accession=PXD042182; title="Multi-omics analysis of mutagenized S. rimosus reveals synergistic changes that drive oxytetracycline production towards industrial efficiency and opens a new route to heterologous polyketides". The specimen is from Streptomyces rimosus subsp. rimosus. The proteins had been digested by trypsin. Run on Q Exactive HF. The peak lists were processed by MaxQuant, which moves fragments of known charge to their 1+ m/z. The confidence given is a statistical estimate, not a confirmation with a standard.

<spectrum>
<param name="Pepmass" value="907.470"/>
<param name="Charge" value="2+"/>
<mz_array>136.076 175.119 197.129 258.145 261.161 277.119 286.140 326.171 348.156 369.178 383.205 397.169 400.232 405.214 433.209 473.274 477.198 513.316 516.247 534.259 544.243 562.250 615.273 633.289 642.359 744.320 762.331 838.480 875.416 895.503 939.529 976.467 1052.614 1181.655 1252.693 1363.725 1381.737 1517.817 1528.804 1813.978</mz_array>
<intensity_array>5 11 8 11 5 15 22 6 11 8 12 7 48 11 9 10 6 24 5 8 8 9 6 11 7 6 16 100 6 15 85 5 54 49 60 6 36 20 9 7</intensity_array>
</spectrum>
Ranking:
* N(+0.98)GLFEAEITPVEIPQR 99%
Modified residues: deamidation on N1
Calculated mass: 1812.9258 Da
Intensity explained: 90%
Bonds covered: 11 of 15
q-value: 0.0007
Neutral mass: 1812.925 Da
Stretches of unproven order: N1-L3, P10-V11, P14-Q15
Ions assigned:
175.119 y1
197.129 internal-PV
258.145 a3
261.161 internal-LF
277.119 internal-FE
286.140 b3
326.171 internal-PVE
348.156 internal-FEA
383.205 y3-NH3
400.232 y3
405.214 a4
433.209 b4
477.198 internal-FEAE
513.316 y4
534.259 a5
544.243 b5-H2O
562.250 b5
615.273 b6-H2O
633.289 b6
642.359 y5
744.320 b7-H2O
762.331 b7
838.480 y7
875.416 b8
939.529 y8
976.467 b9
1052.614 y9
1181.655 y10
1252.693 y11
1363.725 y12-H2O
1381.737 y12
1528.804 y13